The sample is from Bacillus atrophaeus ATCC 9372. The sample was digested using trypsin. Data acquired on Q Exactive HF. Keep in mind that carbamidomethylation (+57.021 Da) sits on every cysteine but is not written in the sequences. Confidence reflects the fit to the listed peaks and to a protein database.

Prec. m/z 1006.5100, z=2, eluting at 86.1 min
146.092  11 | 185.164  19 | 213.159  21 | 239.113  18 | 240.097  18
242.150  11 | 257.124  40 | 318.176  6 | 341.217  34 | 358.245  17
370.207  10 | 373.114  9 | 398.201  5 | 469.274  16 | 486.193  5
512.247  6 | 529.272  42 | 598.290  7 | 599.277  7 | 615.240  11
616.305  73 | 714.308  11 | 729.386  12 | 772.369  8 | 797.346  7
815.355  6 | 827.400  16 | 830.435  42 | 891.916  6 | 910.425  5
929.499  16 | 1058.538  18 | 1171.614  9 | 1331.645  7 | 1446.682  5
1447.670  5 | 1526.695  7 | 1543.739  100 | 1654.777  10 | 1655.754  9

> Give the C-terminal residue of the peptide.
The residue is lysine (K).

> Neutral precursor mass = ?
M = (m/z − 1.00728) × 2 = 2011.005 Da.

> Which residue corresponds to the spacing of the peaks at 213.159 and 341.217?
Peak-to-peak difference 128.058; matches glutamine (Q), residue mass 128.059.

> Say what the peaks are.
318.176: y(3) | 529.272: y(5) | 616.305: y(6) | 729.386: y(7) | 830.435: y(8) | 929.499: y(9) | 1058.538: y(10) | 1171.614: y(11) | 1331.645: y(12) | 1446.682: y(13) | 1543.739: y(14) | 772.369: y(14)^2 | 213.159: b(2) | 341.217: b(3) | 469.274: b(4) | 512.247: y(5)-17 | 598.290: y(6)-18 | 599.277: y(6)-17 | 1526.695: y(14)-17 | 1654.777: y(15)-17 | 827.400: y(15)-18^2 | 891.916: y(16)-17^2 | 185.164: a(2) | 242.150: LQ internal | 257.124: QQ internal | 370.207: LQQ internal | 373.114: PN[Deamidated]C internal | 615.240: PN[Deamidated]CLE internal | 714.308: PN[Deamidated]CLEV internal

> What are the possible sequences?
* VLQQPN[Deamidated]CLEVTISPNGNK [very high, 99%]